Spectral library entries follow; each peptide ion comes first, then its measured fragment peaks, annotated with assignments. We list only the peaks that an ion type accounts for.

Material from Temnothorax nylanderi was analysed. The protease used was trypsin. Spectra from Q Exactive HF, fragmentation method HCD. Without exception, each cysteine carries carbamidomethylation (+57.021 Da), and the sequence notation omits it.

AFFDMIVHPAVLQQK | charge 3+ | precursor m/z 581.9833
191.118	100	a2+
209.140	4	int(VH-CO)
217.138	4	int(MI-CO)
219.081	3	int(DM-CO)
219.113	21	b2+
235.110	6	int(FD-CO)
237.135	9	int(VH)
242.151	4	int(LQ)
245.132	3	int(MI)
247.076	9	int(DM)
257.161	5	y2-H2O+
258.145	9	y2-NH3+
263.103	18	int(FD)
268.166	7	int(PAV)
275.171	8	y2+
360.159	11	int(DMI)
385.220	5	y3-H2O+
386.204	7	y3-NH3+
392.241	6	y7++
394.144	15	int(FDM)
403.230	4	y3+
410.173	4	int(FFD)
459.230	4	int(DMIV)
460.772	10	y8++
507.231	8	int(FDMI)
509.313	5	int(PAVLQ)
510.307	3	y9++
516.314	8	y4+
566.845	3	y10++
615.383	5	y5+
637.368	3	int(PAVLQQ)
686.420	6	y6+
689.882	6	y12++
763.408	7	y13++
766.449	5	y7-NH3+
783.474	57	y7+
920.533	20	y8+
1019.604	10	y9+
Confidence: very high, 99%

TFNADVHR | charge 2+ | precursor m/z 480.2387
110.072	7	Imm-H
120.081	26	Imm-F
175.119	24	y1+
221.128	100	a2+
249.124	12	b2+
312.180	5	y2+
411.246	20	y3+
421.199	5	y7-NH3++
471.231	9	p-H2O++
526.276	13	y4+
597.311	22	y5+
694.328	12	y6-NH3+
711.354	64	y6+
Confidence: very high, 99%

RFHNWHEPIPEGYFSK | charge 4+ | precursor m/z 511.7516
193.098	8	int(GY-CO)
199.109	25	int(EP-CO)
221.094	9	int(GY)
221.121	9	b3++
227.104	26	int(EP)
234.145	32	y2+
278.142	10	b4++
284.124	14	int(PEG)
304.176	8	b2+
324.145	8	int(WH)
336.491	10	b7+++
346.153	19	int(HEP-H2O)
364.164	7	int(HEP)
368.843	83	b8+++
381.214	24	y3+
397.207	18	int(IPEG)
414.201	55	y7++
439.710	35	b6++
447.185	11	int(PEGY)
495.724	16	b7-NH3++
504.233	100	b7++
552.760	88	b8++
555.279	13	b4+
601.297	45	y5+
609.306	17	b9++
712.329	13	y6-H2O+
713.364	14	a5+
730.337	30	y6+
741.358	44	b5+
827.395	58	y7+
878.420	11	b6+
Confidence: very high, 99%

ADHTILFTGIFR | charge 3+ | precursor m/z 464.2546
175.119	42	y1+
322.188	69	y2+
407.165	34	b4-H2O+
425.179	36	b4+
492.295	94	y4+
520.254	50	b5-H2O+
593.342	100	y5+
651.344	53	b6+
722.393	31	y6-H2O+
Confidence: very high, 99%

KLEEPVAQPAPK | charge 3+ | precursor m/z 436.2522
141.103	5	int(PA-CO)
147.113	18	y1+
169.098	9	int(PA)
169.135	12	int(PV-CO)
197.129	9	int(PV)
200.103	23	int(AQ)
206.632	10	y4++
226.156	10	y2-H2O+
242.188	5	b2+
244.166	100	y2+
268.168	7	int(PVA)
297.157	5	int(AQP)
299.168	5	b5++
315.203	12	y3+
353.220	4	b3-H2O+
371.231	6	b3+
372.175	5	int(LEE)
412.256	67	y4+
482.262	13	b4-H2O+
500.272	51	b4+
523.289	20	y5-NH3+
540.314	5	y5+
579.320	4	b5-H2O+
594.324	5	y6-NH3+
597.328	31	b5+
611.353	31	y6+
668.398	5	a6+
696.388	21	b6+
767.436	12	b7+
Confidence: very high, 99%